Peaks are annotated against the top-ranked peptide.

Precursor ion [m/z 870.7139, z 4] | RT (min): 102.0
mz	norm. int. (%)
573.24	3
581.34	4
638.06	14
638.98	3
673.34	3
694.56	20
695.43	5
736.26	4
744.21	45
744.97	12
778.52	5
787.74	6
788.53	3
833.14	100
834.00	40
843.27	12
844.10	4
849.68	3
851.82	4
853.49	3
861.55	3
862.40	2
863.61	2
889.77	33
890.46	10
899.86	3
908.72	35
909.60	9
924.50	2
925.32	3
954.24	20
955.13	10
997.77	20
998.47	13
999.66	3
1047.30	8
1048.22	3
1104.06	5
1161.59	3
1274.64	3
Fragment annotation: 833.14 [y12^2], 954.24 [y14^2 +EL], 997.77 [y15^2 +S], 1047.30 [y16^2 +V], 673.34 [b4], 1161.59 [b9], 1274.64 [b10 +L], 638.06 [b10^2], 694.56 [b11^2 +L], 744.21 [b12^2 +V], 908.72 [b15^2 +SEL], 778.52 [b13-18^2], 843.27 [b14-18^2], 889.77 [y13^2 or y5]
Likeliest peptide: (+229.16)-DQSLSSNSILLVSELPEDGFTEEDIRK(+229.16)
Reliability: fairly confident, 90%
Modifications: a TMT 6/10/11-plex tag on the N-terminus and a TMT 6/10/11-plex tag on K27
Theoretical neutral mass: 3478.8085 Da
Precursor mass error: +5.2 ppm
Explained intensity: 67%
Backbone bonds with an ion: 7 of 26

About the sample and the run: Sample: Mus musculus. Enzyme: trypsin. Acquired on LTQ Orbitrap Velos with CID. Fragment masses are of low resolution, good to about 0.5 m/z.